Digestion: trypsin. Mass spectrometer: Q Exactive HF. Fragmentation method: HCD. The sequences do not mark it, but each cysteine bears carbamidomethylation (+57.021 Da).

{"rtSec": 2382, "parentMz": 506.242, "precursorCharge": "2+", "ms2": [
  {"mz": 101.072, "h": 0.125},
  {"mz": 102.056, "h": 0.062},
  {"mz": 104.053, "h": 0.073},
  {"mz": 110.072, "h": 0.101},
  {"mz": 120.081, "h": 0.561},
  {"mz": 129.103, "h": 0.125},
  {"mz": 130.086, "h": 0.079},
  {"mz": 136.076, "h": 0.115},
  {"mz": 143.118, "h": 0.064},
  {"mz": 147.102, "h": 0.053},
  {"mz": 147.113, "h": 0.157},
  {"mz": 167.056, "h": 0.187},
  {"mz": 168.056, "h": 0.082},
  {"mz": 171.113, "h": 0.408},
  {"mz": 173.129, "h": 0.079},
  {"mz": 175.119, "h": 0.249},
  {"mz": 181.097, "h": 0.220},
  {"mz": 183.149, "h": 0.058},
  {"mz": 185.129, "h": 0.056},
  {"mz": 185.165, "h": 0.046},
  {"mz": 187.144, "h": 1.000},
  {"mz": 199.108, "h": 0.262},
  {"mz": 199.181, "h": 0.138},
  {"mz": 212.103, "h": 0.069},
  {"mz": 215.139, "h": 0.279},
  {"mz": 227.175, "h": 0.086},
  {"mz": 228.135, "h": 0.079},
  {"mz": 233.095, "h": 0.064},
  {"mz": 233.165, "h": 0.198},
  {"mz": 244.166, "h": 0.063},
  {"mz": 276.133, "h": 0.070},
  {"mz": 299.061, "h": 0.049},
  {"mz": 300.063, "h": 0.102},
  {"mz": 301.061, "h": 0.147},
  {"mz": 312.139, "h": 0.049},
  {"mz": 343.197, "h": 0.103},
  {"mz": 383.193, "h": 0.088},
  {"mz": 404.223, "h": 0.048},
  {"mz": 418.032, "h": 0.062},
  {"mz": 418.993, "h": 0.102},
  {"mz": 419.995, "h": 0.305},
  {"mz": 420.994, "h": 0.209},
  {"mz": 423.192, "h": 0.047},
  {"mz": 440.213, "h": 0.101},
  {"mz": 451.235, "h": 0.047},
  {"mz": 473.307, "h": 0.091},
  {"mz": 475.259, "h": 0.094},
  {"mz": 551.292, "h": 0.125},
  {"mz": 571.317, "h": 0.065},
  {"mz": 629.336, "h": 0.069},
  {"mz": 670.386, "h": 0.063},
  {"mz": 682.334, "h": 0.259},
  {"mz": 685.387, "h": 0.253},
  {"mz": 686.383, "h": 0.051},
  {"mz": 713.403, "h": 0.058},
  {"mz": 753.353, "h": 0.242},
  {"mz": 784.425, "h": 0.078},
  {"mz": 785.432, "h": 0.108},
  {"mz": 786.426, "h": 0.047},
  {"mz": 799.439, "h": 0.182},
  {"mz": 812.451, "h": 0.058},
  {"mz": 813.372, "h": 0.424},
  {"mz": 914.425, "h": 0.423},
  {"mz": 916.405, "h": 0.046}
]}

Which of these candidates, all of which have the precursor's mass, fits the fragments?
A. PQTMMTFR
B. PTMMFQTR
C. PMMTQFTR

B, which is PTMMFQTR.

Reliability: confident, 99%
Labelled peaks:
101.07,Q immonium
104.05,M immonium
120.08,F immonium
171.11,a(2)
175.12,y(1)
181.10,b(2)-H2O
199.11,b(2)
312.14,b(3)-H2O
404.22,y(3)
551.29,y(4)
682.33,y(5)
813.37,y(6)
914.43,y(7)